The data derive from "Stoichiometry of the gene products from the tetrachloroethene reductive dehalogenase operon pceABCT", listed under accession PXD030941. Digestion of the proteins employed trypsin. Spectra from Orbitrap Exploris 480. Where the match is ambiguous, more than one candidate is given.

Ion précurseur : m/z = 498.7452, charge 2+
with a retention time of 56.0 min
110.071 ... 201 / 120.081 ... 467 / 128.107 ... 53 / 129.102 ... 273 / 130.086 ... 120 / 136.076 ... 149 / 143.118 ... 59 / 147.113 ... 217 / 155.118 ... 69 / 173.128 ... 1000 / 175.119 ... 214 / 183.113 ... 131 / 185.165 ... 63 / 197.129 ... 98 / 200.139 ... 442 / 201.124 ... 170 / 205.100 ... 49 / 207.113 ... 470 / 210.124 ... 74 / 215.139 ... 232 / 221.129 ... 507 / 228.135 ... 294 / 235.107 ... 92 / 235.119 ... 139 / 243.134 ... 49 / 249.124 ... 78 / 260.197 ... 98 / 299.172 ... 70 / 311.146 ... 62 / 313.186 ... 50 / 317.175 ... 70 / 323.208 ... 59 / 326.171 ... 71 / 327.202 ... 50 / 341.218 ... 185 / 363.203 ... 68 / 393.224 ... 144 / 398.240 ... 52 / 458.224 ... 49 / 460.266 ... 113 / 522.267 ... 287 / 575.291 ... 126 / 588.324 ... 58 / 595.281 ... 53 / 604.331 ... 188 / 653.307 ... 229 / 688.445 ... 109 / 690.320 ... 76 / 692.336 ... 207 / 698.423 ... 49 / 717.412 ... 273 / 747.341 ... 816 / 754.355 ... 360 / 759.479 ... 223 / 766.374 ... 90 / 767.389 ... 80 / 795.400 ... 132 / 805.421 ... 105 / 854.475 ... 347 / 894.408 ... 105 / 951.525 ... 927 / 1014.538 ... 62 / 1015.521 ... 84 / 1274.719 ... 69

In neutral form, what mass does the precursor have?
995.476 Da, where the mass equals 2 times (m/z − 1.00728).

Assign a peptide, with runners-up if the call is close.
ELTMEFAR, 98%

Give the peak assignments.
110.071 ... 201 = ? / 120.081 ... 467 = F immonium / 128.107 ... 53 = ? / 129.102 ... 273 = ? / 130.086 ... 120 = ? / 136.076 ... 149 = ? / 143.118 ... 59 = ? / 147.113 ... 217 = ? / 155.118 ... 69 = ? / 173.128 ... 1000 = ? / 175.119 ... 214 = y1 / 183.113 ... 131 = ? / 185.165 ... 63 = ? / 197.129 ... 98 = ? / 200.139 ... 442 = ? / 201.124 ... 170 = ? / 205.100 ... 49 = ? / 207.113 ... 470 = ? / 210.124 ... 74 = ? / 215.139 ... 232 = a2 / 221.129 ... 507 = ? / 228.135 ... 294 = ? / 235.107 ... 92 = ? / 235.119 ... 139 = ? / 243.134 ... 49 = b2 / 249.124 ... 78 = ? / 260.197 ... 98 = ? / 299.172 ... 70 = ? / 311.146 ... 62 = ? / 313.186 ... 50 = ? / 317.175 ... 70 = ? / 323.208 ... 59 = ? / 326.171 ... 71 = b3-H2O / 327.202 ... 50 = ? / 341.218 ... 185 = ? / 363.203 ... 68 = ? / 393.224 ... 144 = y3 / 398.240 ... 52 = ? / 458.224 ... 49 = ? / 460.266 ... 113 = ? / 522.267 ... 287 = y4 / 575.291 ... 126 = ? / 588.324 ... 58 = ? / 595.281 ... 53 = ? / 604.331 ... 188 = ? / 653.307 ... 229 = y5 / 688.445 ... 109 = ? / 690.320 ... 76 = ? / 692.336 ... 207 = ? / 698.423 ... 49 = ? / 717.412 ... 273 = ? / 747.341 ... 816 = ? / 754.355 ... 360 = y6 / 759.479 ... 223 = ? / 766.374 ... 90 = ? / 767.389 ... 80 = ? / 795.400 ... 132 = ? / 805.421 ... 105 = ? / 854.475 ... 347 = ? / 894.408 ... 105 = ? / 951.525 ... 927 = ? / 1014.538 ... 62 = ? / 1015.521 ... 84 = ? / 1274.719 ... 69 = ?